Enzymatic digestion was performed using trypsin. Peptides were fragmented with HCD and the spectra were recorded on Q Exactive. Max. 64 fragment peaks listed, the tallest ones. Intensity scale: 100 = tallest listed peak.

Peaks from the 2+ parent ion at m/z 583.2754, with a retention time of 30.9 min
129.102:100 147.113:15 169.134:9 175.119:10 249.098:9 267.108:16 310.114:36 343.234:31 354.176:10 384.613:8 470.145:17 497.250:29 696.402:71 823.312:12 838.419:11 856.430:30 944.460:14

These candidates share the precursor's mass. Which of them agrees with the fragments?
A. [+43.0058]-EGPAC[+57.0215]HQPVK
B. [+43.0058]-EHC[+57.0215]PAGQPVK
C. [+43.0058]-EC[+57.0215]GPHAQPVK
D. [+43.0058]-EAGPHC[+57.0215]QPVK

B

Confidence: probable
Peak assignments: y1-H2O = 129.10; y1 = 147.11; b2 = 310.11; y3 = 343.23; int. PAGQ = 354.18; b3 = 470.15; y9++ = 497.25; y7 = 696.40; b7 = 823.31; y8 = 856.43